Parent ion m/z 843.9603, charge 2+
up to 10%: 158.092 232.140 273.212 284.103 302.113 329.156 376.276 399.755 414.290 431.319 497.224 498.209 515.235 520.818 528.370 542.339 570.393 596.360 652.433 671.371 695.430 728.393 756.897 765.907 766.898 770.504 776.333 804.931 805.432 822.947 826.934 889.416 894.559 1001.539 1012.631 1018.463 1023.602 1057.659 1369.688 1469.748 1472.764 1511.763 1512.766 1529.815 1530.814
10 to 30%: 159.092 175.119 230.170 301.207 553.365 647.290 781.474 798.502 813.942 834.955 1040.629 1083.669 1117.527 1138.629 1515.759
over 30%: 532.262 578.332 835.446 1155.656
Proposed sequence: (tmt)-ALRVELEDWNGR
Certainty: very high, 99%
Calculated mass: 1685.9052 Da
Matched intensity: 79%
Bonds covered: 11 of 11
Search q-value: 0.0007
Protein match: Fibrinogen gamma chain (FGG, P02679)
Location: 271-282
Protein's organism: Homo sapiens
Cleavage: one end was not made by the enzyme
Matched peaks: 175.119 y1, 232.140 y2, 532.262 y4, 647.290 y5, 776.333 y6, 889.416 y7, 1018.463 y8, 1117.527 y9, 301.207 b1, 414.290 b2, 570.393 b3, 798.502 b5, 1040.629 b7, 520.818 b7^2+, 1155.656 b8, 578.332 b8^2+, 671.371 b9^2+, 728.393 b10^2+, 756.897 b11^2+, 158.092 y1-17, 329.156 y3-17, 515.235 y4-17, 1369.688 y11-17, 553.365 b3-17, 652.433 b4-17, 781.474 b5-17, 894.559 b6-17, 1023.602 b7-17, 1138.629 b8-17, 273.212 a1, 770.504 a5, 1012.631 a7, 834.955 p-18^2+, 835.446 p-17^2+, 302.113 DW internal, 159.092 immonium W, 230.170 intact tag

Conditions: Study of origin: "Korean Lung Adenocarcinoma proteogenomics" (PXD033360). Species of origin: Homo sapiens. Sample conditions: material: lung tissue; clinical group: never-smoker lung adenocarcinoma without EGFR or ALK alteration; extract: tryptic peptides, high-pH reversed-phase fraction, global proteome; fraction: 17. The proteins were cleaved with trypsin. Tandem mass spectra were obtained on Q Exactive by means of HCD fragmentation.